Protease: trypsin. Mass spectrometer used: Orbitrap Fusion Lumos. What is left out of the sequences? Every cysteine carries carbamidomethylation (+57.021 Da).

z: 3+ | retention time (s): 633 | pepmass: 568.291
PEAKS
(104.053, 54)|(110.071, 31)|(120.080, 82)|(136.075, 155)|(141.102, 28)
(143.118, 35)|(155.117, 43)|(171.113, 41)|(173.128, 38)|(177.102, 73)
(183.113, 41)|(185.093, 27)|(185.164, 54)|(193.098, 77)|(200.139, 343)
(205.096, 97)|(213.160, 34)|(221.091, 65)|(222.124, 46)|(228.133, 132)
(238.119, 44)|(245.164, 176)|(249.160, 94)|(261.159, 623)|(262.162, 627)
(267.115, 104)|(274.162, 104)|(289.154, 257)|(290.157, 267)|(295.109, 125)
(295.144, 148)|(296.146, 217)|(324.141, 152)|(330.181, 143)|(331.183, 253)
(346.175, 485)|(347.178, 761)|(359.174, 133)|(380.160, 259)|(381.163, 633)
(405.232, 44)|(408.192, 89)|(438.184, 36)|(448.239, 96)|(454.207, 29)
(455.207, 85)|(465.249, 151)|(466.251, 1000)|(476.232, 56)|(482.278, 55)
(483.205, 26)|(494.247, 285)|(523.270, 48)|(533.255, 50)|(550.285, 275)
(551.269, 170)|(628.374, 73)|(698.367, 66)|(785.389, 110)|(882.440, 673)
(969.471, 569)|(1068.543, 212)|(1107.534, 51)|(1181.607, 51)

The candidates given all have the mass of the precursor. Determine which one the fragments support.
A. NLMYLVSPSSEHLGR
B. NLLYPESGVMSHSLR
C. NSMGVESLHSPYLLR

Selected: A, NLMYLVSPSSEHLGR. b and y ion matches: 7 for A, 1 for B and 0 for C.

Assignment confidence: secure
Ion assignments: 482.278 (y(4)) | 785.389 (y(7)) | 882.440 (y(8)) | 969.471 (y(9)) | 1068.543 (y(10)) | 228.133 (b(2)) | 359.174 (b(3)) | 465.249 (y(4)-NH3) | 476.232 (y(9)-H2O++) | 200.139 (a(2)) | 331.183 (a(3)) | 408.192 (int LMY) | 104.053 (imm M) | 110.071 (imm H) | 136.075 (imm Y)